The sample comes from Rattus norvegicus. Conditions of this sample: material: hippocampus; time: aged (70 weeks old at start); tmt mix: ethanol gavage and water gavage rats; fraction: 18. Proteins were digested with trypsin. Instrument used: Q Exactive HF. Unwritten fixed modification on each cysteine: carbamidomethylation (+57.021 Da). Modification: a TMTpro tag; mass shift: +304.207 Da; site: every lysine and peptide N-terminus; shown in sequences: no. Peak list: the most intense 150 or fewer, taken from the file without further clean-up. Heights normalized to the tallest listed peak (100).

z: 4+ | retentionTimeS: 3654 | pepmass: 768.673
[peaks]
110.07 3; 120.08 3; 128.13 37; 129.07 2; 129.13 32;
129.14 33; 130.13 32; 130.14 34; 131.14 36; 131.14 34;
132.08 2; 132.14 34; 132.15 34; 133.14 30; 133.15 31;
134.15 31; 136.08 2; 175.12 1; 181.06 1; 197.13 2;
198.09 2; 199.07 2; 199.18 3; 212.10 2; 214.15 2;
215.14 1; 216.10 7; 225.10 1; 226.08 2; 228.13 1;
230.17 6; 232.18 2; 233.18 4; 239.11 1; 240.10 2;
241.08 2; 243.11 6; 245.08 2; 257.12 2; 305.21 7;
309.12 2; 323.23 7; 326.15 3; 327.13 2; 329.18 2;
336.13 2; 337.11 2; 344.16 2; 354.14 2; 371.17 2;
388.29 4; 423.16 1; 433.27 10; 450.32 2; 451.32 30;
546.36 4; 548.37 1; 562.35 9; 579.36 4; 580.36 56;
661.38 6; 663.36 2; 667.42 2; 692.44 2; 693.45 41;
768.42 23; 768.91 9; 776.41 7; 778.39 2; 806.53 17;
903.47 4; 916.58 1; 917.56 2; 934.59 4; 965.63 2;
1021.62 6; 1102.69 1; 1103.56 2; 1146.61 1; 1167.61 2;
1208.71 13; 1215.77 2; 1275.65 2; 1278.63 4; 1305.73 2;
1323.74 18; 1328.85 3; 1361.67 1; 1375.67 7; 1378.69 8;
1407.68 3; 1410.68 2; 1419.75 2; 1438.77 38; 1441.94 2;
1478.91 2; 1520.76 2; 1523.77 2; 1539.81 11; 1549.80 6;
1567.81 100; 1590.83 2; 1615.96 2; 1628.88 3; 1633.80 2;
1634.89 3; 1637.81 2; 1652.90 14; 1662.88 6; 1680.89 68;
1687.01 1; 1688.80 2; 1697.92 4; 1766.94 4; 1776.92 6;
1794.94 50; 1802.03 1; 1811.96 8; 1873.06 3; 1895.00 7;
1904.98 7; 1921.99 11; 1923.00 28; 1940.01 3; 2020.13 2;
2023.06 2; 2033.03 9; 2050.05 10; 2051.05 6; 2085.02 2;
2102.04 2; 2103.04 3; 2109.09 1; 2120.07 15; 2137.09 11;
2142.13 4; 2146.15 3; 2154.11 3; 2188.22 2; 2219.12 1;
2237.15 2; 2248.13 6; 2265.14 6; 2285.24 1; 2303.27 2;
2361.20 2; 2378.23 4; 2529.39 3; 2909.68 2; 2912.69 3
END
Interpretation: QLDDKDDEINQQSQLIEK
Assignment confidence: secure
Modified residues: only the fixed ones | Chemical formula: C113[13C]21H222N28[15N]6O46 | Theoretical neutral mass: 3070.6604 Da | Bond coverage: 17 of 17 | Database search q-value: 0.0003 | Taxon: Rattus norvegicus | Residues the ladder does not order: none
Assignments:
1567.81: b8
1680.89: b9
580.36: y2
1794.94: b10
693.45: y3
1438.77: b7
128.13: reporter ion
131.14: reporter ion
132.14: reporter ion
130.14: reporter ion
132.15: reporter ion
131.14: reporter ion
129.14: reporter ion
130.13: reporter ion
129.13: reporter ion
134.15: reporter ion
133.15: reporter ion
133.14: reporter ion
451.32: y1
1923.00: b11
1323.74: b6
806.53: y4
2120.07: b13-H2O
1652.90: a9
1208.71: b5
1539.81: a8
433.27: b1
2033.03: b12-H2O
562.35: y2-H2O
1904.98: b11-H2O
1895.00: a11
776.41: b4
216.10: internal-QS
305.21: tag ion
1662.88: b9-H2O
2248.13: b14-H2O
1021.62: y6
1549.80: b8-H2O
1776.92: b10-H2O
243.11: internal-NQ
661.38: b3
546.36: b2
1766.94: a10
934.59: y5
326.15: internal-QQS-H2O
329.18: internal-SQL
371.17: internal-NQQ
917.56: y5-NH3
198.09: internal-QS-H2O
257.12: internal-QQ
344.16: internal-QQS
2361.20: b15-H2O
663.36: internal-DDK
1305.73: b6-H2O
778.39: internal-DDKD
245.08: internal-DE
916.58: y5-H2O
228.13: internal-IN